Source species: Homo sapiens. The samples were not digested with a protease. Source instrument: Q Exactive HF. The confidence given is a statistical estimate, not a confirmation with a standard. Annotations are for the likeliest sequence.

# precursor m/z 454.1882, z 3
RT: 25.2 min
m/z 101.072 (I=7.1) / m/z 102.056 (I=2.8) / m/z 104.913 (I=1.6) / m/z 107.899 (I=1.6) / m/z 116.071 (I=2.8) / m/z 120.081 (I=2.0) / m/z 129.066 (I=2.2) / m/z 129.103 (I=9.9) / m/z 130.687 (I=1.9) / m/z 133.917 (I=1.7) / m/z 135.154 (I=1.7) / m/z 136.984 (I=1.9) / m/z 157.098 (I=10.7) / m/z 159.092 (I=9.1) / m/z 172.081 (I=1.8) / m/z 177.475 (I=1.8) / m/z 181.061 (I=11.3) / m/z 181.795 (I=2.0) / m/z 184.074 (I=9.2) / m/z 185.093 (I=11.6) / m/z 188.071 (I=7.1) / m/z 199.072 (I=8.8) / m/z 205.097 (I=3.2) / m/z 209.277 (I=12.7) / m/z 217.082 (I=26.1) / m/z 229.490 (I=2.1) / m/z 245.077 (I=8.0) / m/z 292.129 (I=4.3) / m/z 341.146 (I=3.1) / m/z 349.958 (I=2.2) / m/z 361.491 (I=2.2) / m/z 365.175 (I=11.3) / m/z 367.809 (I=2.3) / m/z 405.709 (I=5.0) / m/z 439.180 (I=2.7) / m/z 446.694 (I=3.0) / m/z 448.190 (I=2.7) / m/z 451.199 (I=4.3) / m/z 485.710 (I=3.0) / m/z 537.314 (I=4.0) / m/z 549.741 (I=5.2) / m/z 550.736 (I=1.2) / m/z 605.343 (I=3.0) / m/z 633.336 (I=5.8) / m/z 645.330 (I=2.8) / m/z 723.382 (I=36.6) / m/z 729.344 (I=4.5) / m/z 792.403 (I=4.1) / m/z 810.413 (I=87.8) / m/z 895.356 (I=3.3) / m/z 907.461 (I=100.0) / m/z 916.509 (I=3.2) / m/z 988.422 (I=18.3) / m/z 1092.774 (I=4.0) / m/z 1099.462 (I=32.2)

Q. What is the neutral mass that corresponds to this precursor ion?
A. The neutral mass is 1359.543 Da, from (m/z − 1.00728) × 3.

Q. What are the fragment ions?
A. 205.097: y1 +W, 292.129: y2 +S, 729.344: y6, 365.175: y6²⁺, 451.199: y8²⁺ +GD, 988.422: y9 +S, 245.077: b2 +DE, 485.710: y9-H2O²⁺, 1099.462: y10-NH3, 549.741: y10-H2O²⁺, 217.082: a2, 448.190: parent-H2O³⁺, 101.072: imm. Q, 102.056: imm. E, 159.092: imm. W

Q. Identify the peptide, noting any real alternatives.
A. DEQSGDGSRHSW
Certainty: firm, 99%

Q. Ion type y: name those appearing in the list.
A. y1, y2, y6, y8 and y9.